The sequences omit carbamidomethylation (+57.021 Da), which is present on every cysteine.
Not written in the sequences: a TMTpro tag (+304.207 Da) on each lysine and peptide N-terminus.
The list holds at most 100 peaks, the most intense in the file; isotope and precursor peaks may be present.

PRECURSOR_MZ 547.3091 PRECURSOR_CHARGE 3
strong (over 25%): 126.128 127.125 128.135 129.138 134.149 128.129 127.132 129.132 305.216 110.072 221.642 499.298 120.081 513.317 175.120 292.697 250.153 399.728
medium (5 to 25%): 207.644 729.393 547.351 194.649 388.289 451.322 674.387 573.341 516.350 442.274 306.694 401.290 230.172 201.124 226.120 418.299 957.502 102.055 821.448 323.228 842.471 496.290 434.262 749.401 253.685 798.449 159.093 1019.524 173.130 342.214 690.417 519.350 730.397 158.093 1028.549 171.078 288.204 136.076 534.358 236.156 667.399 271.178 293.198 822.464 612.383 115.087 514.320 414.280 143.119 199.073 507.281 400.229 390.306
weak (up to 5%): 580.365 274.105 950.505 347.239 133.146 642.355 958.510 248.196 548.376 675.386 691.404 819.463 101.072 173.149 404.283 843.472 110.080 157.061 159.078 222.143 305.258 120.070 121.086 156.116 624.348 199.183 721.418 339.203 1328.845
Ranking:
* HGLADLSEPQLR, probability 0.99
Formula: C65[13C]7H119N19[15N]2O22
Error: +2.5 ppm
Intensity explained: 71%
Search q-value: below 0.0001
Precursor neutral mass: 1638.905 Da
Residues whose order the peaks leave open: P9-Q10
Ions assigned:
immonium Q	101.072
immonium E	102.055
immonium H	110.072
reporter	126.128
reporter	127.125
reporter	127.132
reporter	128.129
reporter	128.135
reporter	129.132
reporter	129.138
reporter	133.146
reporter	134.149
y1-NH3	158.093
internal LS-CO	173.130
y1	175.120
internal LS	201.124
b1++	221.642
b1++ iso1	222.143
internal PQ	226.120
b2++	250.153
y2-NH3	271.178
y2	288.204
intact tag	305.216
b3++	306.694
internal PQL	339.203
b4++	342.214
b5++	399.728
b5++ iso1	400.229
a1	414.280
b1	442.274
y4-NH3	496.290
b2	499.298
y4	513.317
y4 iso1	514.320
b3	612.383
y5-H2O	624.348
y5	642.355
y6	729.393
y6 iso1	730.397
b5	798.449
y7	842.471
y7 iso1	843.472
y8	957.502
y8 iso1	958.510
y9	1028.549

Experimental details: Taxon: Mus musculus. Experimental condition: material: medial prefrontal cortex. Protease for the digest: trypsin. The instrument used was Orbitrap Fusion Lumos.